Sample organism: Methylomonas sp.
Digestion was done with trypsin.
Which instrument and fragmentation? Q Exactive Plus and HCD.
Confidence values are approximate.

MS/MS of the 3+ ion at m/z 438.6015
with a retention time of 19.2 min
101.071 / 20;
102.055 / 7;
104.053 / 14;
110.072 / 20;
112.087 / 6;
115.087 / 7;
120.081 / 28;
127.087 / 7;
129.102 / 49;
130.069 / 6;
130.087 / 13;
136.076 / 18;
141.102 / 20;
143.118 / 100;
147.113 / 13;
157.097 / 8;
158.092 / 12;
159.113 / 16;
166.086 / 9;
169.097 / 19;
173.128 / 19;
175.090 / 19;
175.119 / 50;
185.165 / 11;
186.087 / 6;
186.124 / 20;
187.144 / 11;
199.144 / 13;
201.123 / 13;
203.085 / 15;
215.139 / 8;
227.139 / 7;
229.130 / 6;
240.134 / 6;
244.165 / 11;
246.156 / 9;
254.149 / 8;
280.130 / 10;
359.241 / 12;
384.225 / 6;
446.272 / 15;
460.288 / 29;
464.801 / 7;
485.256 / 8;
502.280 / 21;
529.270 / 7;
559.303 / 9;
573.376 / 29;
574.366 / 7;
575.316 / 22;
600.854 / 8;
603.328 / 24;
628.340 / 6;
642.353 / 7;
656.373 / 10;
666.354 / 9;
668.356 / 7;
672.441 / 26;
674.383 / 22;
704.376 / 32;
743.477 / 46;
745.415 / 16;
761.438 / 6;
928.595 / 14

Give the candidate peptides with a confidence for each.
ISGQK(+57.02)AVITLAR
P(correct): 90%

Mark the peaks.
mz,ion
175.119,y1
246.156,y2
359.241,y3
460.288,y4
573.376,y5
672.441,y6
743.477,y7
928.595,y8
464.801,y8^2
600.854,y11^2
201.123,b2
642.353,b6
158.092,y1-NH3
229.130,y2-NH3
240.134,b3-H2O
173.128,a2
101.071,immonium Q
112.087,immonium R-NH3

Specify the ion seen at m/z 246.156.
Peak m/z 246.156 -> y2: the last 2 residues (AR), charge 1+.

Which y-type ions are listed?
y1, y2, y3, y4, y5, y6, y7, y8 and y11.

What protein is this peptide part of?
Large ribosomal subunit protein uL5 (rplE, A0A177N2X4, Methylomonas koyamae), residues 60 to 71.

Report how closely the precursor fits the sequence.
Calculation gives m/z 438.6015, hence an error of 0.0 ppm.